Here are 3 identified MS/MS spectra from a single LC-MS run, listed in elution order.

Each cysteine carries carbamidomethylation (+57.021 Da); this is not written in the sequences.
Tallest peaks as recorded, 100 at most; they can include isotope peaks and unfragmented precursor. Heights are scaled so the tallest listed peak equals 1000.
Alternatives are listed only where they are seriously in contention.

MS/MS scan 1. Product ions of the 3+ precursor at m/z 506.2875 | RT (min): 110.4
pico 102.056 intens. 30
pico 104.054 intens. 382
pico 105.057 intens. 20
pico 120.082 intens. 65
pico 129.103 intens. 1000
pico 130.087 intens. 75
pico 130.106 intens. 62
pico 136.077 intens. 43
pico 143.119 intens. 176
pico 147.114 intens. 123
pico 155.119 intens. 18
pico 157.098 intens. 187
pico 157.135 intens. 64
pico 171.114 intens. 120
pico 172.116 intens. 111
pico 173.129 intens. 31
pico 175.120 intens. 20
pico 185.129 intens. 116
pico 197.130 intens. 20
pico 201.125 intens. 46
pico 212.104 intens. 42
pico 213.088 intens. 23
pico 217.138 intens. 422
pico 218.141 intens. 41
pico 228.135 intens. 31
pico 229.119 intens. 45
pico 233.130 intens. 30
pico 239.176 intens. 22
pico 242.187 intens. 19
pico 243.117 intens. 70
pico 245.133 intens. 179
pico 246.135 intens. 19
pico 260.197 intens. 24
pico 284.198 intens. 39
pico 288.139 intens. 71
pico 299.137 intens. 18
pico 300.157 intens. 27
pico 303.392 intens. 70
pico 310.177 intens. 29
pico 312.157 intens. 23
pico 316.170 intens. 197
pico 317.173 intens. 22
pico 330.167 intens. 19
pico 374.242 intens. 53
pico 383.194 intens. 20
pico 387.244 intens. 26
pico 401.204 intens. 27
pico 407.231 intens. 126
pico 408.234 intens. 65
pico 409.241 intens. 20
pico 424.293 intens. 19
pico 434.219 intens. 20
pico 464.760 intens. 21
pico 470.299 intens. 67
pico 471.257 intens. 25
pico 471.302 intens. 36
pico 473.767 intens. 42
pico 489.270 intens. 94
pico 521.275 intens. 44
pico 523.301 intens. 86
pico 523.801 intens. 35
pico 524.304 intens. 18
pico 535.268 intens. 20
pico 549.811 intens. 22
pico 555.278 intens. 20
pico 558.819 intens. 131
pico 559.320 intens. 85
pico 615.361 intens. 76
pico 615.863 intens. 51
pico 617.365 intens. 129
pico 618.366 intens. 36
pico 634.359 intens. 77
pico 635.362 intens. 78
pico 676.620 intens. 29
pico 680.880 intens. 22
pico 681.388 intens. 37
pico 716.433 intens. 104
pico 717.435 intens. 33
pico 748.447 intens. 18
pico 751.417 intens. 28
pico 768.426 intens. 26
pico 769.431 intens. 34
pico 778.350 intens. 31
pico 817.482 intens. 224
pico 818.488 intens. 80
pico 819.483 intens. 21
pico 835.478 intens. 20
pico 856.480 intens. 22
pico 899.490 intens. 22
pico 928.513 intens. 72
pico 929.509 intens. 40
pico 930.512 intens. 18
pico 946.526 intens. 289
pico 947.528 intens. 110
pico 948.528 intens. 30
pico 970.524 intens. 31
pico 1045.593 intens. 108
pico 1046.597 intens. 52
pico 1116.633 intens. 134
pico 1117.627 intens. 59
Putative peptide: GVMLAVETVKDNLK
Est. probability: 0.99
Runners-up: none
Source protein: Heat shock protein 60A (Hsp60A, O02649)
Protein positions: 139-152
Protein's organism: Drosophila melanogaster
Precursor neutral mass: 1515.841 Da
Labelled peaks:
imm. E: 102.056
imm. M: 104.054
imm. M 13C: 105.057
a2: 129.103
y1-NH3: 130.087
a2 13C: 130.106
internal AV-CO: 143.119
y1: 147.114
b2: 157.098
internal LA-CO: 157.135
internal AV: 171.114
internal TV-CO: 173.129
internal LA: 185.129
internal TV: 201.125
internal ML-CO: 217.138
internal ML-CO 13C: 218.141
internal NL: 228.135
internal VE: 229.119
y2-H2O: 242.187
internal ML: 245.133
internal ML 13C: 246.135
y2: 260.197
internal LAV: 284.198
b3: 288.139
internal AVE: 300.157
internal VET-H2O: 312.157
internal MLA: 316.170
internal MLA 13C: 317.173
internal VET: 330.167
y3: 374.242
internal AVET: 401.204
y8-H2O²⁺: 464.760
y4-H2O: 471.257
y8²⁺: 473.767
y4: 489.270
y9²⁺: 523.301
y9²⁺ 13C: 523.801
y9²⁺ 13C2: 524.304
y10-H2O²⁺: 549.811
y10²⁺: 558.819
y10²⁺ 13C: 559.320
y11²⁺: 615.361
y11²⁺ 13C: 615.863
y5: 617.365
y5 13C: 618.366
y12²⁺: 680.880
y6: 716.433
y6 13C: 717.435
y7: 817.482
y7 13C: 818.488
y8-H2O: 928.513
y8-H2O 13C: 929.509
y8-H2O 13C2: 930.512
y8: 946.526
y8 13C: 947.528
y8 13C2: 948.528
y9: 1045.593
y9 13C: 1046.597
y10: 1116.633
y10 13C: 1117.627

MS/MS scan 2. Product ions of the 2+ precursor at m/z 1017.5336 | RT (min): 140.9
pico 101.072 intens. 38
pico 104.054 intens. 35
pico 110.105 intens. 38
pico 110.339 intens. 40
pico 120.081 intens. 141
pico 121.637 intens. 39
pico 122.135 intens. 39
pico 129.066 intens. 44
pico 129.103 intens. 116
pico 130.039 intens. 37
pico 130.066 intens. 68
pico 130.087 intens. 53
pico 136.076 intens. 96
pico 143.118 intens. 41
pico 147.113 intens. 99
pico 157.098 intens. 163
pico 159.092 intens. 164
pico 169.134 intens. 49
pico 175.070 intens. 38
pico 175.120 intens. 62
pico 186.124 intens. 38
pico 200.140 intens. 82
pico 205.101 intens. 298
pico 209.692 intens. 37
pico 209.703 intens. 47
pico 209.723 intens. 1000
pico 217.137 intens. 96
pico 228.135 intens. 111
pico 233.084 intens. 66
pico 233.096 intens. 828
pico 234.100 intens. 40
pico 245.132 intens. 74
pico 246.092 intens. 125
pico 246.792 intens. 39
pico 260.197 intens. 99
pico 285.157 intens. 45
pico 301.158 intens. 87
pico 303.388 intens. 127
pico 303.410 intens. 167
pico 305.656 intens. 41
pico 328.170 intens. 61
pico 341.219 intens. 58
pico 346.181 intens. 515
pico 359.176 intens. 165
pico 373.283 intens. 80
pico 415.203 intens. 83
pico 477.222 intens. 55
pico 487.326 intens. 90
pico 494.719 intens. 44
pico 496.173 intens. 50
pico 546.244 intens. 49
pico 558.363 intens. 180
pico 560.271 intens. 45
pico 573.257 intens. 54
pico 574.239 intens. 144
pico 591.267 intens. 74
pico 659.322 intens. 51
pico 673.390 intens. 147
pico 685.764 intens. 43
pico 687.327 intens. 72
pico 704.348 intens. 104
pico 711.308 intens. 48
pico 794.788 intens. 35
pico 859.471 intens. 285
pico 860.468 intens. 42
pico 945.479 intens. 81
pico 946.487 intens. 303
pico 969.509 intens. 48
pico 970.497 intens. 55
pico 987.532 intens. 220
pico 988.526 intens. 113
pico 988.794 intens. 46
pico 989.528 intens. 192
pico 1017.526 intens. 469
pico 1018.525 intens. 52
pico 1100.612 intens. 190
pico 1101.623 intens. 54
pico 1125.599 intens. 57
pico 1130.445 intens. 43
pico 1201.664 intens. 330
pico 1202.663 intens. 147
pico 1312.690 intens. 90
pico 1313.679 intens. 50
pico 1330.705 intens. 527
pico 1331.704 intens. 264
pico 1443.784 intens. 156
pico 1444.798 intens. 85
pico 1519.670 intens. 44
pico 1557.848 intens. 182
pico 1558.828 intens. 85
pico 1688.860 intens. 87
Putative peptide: TMLMNIETLQWDANLLK
Est. probability: 0.99
Runners-up: none
Source protein: glycerol kinase (Gk1, Q9W0U0)
Protein positions: 215-231
Protein's organism: Drosophila melanogaster
Precursor neutral mass: 2033.053 Da
Labelled peaks:
imm. Q: 101.072
imm. M: 104.054
y1-H2O: 129.103
y1-NH3: 130.087
y1: 147.113
imm. W: 159.092
internal NI-CO: 200.140
a2: 205.101
internal ML-CO: 217.137
internal NI: 228.135
b2: 233.096
b2 13C: 234.100
internal ML: 245.132
internal MN: 246.092
y2: 260.197
b3-H2O: 328.170
internal NLL: 341.219
b3: 346.181
internal LMN: 359.176
y3: 373.283
b4: 477.222
y4: 487.326
y5: 558.363
b5-H2O: 573.257
b5-NH3: 574.239
b5: 591.267
y6: 673.390
b6-NH3: 687.327
b6: 704.348
y7: 859.471
y7 13C: 860.468
y8-NH3: 970.497
y8: 987.532
p²⁺: 1017.526
y9: 1100.612
y9 13C: 1101.623
y10: 1201.664
y10 13C: 1202.663
y11-H2O: 1312.690
y11: 1330.705
y11 13C: 1331.704
y12: 1443.784
y12 13C: 1444.798
y14: 1688.860

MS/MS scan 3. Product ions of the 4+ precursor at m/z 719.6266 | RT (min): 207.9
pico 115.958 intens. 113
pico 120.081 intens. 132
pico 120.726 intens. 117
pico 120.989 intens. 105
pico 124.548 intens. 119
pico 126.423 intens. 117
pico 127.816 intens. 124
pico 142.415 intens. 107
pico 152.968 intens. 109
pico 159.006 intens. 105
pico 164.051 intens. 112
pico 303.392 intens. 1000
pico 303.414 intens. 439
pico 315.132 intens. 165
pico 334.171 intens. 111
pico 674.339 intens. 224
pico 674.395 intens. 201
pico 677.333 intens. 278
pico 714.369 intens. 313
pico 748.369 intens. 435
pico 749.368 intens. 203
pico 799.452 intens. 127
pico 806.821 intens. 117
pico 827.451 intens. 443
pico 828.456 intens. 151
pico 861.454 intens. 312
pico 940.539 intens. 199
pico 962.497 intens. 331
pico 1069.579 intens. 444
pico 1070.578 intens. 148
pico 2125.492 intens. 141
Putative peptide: KLEDIDLIEINEAFAAQTLACADALK
Est. probability: 0.90
Runners-up: none
Source protein: HL08109p (Acaa, Q9VL70)
Protein positions: 312-337
Protein's organism: Drosophila melanogaster
Precursor neutral mass: 2874.477 Da
Labelled peaks:
imm. F: 120.081
internal NEA: 315.132
y6: 677.333
b6: 714.369
y7: 748.369
y7 13C: 749.368
b7: 827.451
b7 13C: 828.456
y8: 861.454
b8: 940.539
y9: 962.497
b9: 1069.579
b9 13C: 1070.578

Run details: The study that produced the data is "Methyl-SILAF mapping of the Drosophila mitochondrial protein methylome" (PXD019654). Source species: Drosophila melanogaster. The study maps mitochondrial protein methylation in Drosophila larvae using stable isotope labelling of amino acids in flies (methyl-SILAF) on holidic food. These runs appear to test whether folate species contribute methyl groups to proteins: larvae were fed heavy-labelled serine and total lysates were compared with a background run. enzyme=trypsin. Method used for fragmentation: HCD.